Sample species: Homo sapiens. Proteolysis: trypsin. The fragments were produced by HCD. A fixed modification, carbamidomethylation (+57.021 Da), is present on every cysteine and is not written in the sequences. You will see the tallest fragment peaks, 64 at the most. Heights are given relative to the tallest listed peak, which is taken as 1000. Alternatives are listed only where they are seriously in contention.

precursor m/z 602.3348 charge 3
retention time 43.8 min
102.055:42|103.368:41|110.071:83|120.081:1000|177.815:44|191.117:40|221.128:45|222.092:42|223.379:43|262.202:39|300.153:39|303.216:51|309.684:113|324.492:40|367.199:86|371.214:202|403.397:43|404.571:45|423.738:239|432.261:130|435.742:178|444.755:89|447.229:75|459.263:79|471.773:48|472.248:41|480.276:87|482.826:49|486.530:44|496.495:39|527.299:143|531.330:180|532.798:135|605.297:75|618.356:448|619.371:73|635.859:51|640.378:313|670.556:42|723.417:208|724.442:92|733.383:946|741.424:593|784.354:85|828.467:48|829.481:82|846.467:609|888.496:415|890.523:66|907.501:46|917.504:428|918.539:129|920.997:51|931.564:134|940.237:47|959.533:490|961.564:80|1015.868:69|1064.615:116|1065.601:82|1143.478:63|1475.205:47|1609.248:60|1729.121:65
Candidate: EARAVLTFALDSVERK
Conf.: 0.99
Alternative assignments: none close
Mods: none
Elemental formula: C79H133N23O25
Mass error: -1.0 ppm
Cleavages seen: 10 of 15
Protein match: Exosome complex component RRP46 (EXOSC5, Q9NQT4)
Residues: 176-191
Order taken from the database: E1-V5, R15-K16
Fragment assignments:
303.216 y2 +RK
432.261 y3 +E
531.330 y4 +V
618.356 y5 +S
309.684 y5^2
733.383 y6 +D
367.199 y6^2
846.467 y7 +L
423.738 y7^2
917.504 y8 +A
459.263 y8^2
532.798 y9^2 +F
527.299 b5
640.378 b6 +L
741.424 b7 +T
371.214 b7^2
888.496 b8 +F
444.755 b8^2
959.533 b9 +A
480.276 b9^2
828.467 y7-H2O
829.481 y15-H2O^2
723.417 b7-H2O
435.742 b8-H2O^2
102.055 a1
447.229 internal FALD
120.081 F immonium